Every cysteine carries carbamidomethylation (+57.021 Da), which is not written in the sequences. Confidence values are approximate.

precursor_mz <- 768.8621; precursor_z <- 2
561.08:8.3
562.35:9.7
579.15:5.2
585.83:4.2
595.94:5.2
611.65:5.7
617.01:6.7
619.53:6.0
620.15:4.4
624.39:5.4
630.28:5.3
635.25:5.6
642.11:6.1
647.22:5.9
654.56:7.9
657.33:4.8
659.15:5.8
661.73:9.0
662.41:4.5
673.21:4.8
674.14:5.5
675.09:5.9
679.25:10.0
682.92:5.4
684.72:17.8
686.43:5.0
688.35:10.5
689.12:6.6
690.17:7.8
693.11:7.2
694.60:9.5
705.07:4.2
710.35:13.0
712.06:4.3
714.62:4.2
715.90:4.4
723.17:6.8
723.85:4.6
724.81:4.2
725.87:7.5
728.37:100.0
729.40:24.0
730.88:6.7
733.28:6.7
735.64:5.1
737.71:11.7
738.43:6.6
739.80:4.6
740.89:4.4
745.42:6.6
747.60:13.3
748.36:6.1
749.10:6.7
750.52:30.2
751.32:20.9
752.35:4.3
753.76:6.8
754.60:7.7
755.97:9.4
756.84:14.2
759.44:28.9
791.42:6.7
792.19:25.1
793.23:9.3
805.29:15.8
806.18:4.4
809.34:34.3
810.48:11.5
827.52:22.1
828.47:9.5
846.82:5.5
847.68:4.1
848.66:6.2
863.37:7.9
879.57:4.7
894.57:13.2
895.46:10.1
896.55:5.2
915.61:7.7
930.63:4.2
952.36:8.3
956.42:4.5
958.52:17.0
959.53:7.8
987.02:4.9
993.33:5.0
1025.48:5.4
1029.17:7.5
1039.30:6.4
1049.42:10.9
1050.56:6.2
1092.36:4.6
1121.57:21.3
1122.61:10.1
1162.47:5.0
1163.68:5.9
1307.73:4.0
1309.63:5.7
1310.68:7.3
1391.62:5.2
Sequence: NDGEYMVPWGLQK - 99%
PTMs: none
Precursor error: +1.2 ppm
Share of listed intensity explained: 29%
Backbone bonds with an ion: 6 of 12
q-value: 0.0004
Peaks accounted for: 579.15 [b5]; 710.35 [b6]; 728.37 [y6]; 729.40 [y6 isotope]; 809.34 [b7]; 827.52 [y7]; 828.47 [y7 isotope]; 958.52 [y8]; 959.53 [y8 isotope]; 1092.36 [b9]; 1121.57 [y9]; 1122.61 [y9 isotope]; 1307.73 [y11]

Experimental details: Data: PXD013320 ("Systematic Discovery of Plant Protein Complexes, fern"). Biological source: Ceratopteris richardii. The sample: run type: fraction series; material: frond extract; extract: native extract, size exclusion chromatography. Digest: trypsin. Acquisition instrument: Orbitrap Fusion. The fragment scans are low resolution (about ±0.5 m/z).